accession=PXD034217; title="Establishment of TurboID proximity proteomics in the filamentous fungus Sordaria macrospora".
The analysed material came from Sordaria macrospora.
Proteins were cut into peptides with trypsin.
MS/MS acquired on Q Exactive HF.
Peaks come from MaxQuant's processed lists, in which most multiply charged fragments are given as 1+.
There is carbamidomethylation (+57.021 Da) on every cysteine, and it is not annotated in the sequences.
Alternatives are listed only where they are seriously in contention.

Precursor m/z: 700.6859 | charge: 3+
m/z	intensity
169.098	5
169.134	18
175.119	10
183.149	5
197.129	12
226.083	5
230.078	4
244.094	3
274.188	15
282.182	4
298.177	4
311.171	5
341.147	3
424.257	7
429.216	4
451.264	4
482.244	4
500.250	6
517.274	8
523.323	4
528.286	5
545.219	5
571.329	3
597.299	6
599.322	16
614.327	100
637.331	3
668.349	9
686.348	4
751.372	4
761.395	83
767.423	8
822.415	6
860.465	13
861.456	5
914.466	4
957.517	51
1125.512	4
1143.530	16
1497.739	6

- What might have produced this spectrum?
  APISMVSVENDPVFPNEVR - 99%

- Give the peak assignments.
  614.327 -> y5 | 761.395 -> y6 | 957.517 -> y8 | 169.134 -> PV-CO internal | 1143.530 -> b11 | 599.322 -> b6 | 274.188 -> y2 | 860.465 -> y7 | 197.129 -> PV internal | 175.119 -> y1 | 668.349 -> b7-H2O | 517.274 -> y4 | 500.250 -> b5 | 597.299 -> y5-NH3 | 169.098 -> b2 | 528.286 -> PISMV internal | 226.083 -> EN-H2O internal | 751.372 -> y13 2+ | 298.177 -> PIS internal | 282.182 -> b3 | 914.466 -> b9 | 482.244 -> b5-H2O | 429.216 -> PISM internal | 230.078 -> ND internal | 244.094 -> EN internal | 341.147 -> PNE internal | 571.329 -> a6

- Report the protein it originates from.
  Dienelactone hydrolase domain-containing protein (SMACR_06577, A0A8S8ZXI1), residues 315 to 333.

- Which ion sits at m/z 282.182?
  Peak at m/z 282.182, assigned b3: the first 3 residues (API), charge 1+.